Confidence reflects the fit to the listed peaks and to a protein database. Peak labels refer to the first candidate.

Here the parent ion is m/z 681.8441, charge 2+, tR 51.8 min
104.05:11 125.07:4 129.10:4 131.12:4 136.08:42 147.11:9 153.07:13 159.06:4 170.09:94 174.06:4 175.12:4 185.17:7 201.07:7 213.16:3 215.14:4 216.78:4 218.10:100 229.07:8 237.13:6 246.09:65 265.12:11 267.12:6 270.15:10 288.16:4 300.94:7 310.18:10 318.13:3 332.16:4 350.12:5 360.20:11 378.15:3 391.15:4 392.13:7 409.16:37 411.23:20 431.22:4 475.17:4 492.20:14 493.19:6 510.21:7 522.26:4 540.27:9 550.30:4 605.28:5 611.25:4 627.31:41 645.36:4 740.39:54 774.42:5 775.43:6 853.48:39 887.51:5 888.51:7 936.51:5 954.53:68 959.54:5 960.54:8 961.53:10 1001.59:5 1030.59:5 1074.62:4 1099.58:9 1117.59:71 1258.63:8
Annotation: 104.05 M immonium, 129.10 y1-H2O, 136.08 Y immonium, 147.11 y1, 215.14 TI internal, 218.10 a2, 229.07 b2-NH3, 237.13 YT-CO internal, 246.09 b2, 265.12 YT internal, 310.18 y2, 318.13 SET internal, 391.15 b3-H2O, 392.13 b3-NH3, 409.16 b3, 411.23 y3, 431.22 ISET internal, 492.20 b4-H2O, 510.21 b4, 522.26 y4-H2O, 540.27 y4, 550.30 y9-H2O 2+, 605.28 b5-H2O, 627.31 y5, 740.39 y6, 853.48 y7, 936.51 y8-H2O, 954.53 y8, 1099.58 y9-H2O, 1117.59 y9
Proposed sequence: NMYTIISETYK, probability 99%
Molecular formula: C61H95N13O20S; Theoretical neutral mass: 1361.6537 Da; Mass error: +14.6 ppm; Explained intensity: 71%; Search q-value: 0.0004; Species: Carnobacterium divergens; Precursor neutral mass: 1361.674 Da; Order not shown by the fragments: N1-M2

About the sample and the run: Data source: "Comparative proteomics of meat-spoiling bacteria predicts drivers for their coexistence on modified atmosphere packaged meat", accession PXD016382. The proteins were cleaved with trypsin. Acquisition details: instrument Q Exactive HF-X, fragmentation HCD.